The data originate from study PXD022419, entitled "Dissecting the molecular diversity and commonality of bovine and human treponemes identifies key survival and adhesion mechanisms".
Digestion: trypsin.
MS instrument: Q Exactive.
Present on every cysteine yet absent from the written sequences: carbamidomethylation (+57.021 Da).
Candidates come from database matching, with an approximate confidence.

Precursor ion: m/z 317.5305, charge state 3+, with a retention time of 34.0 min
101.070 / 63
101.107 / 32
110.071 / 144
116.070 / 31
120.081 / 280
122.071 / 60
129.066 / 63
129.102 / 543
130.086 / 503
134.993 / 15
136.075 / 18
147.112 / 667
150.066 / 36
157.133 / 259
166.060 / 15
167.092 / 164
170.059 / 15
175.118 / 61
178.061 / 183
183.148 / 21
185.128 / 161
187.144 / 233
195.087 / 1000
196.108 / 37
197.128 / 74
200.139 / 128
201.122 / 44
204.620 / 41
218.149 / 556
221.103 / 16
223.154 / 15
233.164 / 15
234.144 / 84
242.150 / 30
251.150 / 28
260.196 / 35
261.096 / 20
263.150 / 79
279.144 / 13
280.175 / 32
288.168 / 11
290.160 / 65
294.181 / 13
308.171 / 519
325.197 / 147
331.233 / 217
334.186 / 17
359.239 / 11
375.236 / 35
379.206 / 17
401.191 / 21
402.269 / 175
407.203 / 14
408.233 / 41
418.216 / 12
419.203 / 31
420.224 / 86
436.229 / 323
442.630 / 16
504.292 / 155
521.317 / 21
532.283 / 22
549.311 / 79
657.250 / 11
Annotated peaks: 147.112 y1 +K, 218.149 y2 +A, 331.233 y3 +L, 402.269 y4 +A, 195.087 b2 +GH, 308.171 b3 +I, 436.229 b4 +Q, 549.311 b5 +L, 129.102 y1-H2O, 130.086 y1-NH3, 200.139 y2-H2O, 201.122 y2-NH3, 290.160 b3-H2O, 418.216 b4-H2O, 419.203 b4-NH3, 532.283 b5-NH3, 167.092 a2, 280.175 a3, 408.233 a4, 521.317 a5, 157.133 internal-LA-CO, 185.128 internal-LA, 223.154 internal-HI-CO, 242.150 internal-IQ, 251.150 internal-HI, 379.206 internal-HIQ, 101.070 Q immonium, 101.107 K immonium, 110.071 H immonium
Sequence: GHIQLALAK, probability 0.99
Share of listed intensity explained: 75%
Bonds covered: 7 of 8
Precursor neutral mass: 949.570 Da